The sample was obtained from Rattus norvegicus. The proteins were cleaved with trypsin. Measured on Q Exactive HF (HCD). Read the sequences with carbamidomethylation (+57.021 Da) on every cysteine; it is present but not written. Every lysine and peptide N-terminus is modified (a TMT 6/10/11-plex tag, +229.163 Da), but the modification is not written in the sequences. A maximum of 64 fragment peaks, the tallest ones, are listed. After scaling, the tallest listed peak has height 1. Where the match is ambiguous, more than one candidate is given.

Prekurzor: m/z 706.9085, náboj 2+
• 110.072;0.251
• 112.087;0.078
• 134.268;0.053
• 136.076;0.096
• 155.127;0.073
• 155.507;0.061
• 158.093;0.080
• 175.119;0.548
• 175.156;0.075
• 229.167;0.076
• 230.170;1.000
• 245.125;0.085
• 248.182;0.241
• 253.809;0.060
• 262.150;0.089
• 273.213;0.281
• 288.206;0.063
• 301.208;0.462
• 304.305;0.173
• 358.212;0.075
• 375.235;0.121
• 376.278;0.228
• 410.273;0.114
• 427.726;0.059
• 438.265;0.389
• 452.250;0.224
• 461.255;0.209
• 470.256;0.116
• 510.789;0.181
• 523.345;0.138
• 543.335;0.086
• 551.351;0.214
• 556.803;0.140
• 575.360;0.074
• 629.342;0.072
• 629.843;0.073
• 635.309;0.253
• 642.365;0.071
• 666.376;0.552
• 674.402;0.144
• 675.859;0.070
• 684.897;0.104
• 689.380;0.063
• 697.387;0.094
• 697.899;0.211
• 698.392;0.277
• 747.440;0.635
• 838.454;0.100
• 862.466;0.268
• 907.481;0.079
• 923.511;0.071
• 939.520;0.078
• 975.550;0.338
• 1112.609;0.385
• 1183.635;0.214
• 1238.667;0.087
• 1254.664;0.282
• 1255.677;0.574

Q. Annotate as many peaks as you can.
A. 175.119 is y1 +R | 262.150 is y2 +S | 375.235 is y3 +L | 575.360 is y5 +TV | 747.440 is y7 +AT | 862.466 is y8 +D | 975.550 is y9 +L | 1112.609 is y10 +H | 556.803 is y10++ | 301.208 is b1 +A | 438.265 is b2 +H | 551.351 is b3 +L | 666.376 is b4 +D | 838.454 is b6 +AT | 939.520 is b7 +T | 470.256 is b7++ | 158.093 is y1-NH3 | 245.125 is y2-NH3 | 358.212 is y3-NH3 | 461.255 is b7-H2O++ | 510.789 is b8-H2O++ | 273.213 is a1 | 410.273 is a2 | 697.899 is precursor-H2O++ | 698.392 is precursor-NH3++ | 110.072 is Imm-H | 112.087 is Imm-R-NH3 | 230.170 is tag ion

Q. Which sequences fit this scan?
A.
- AHLDATTVLSR - confident, 99%

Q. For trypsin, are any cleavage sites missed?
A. Zero missed sites.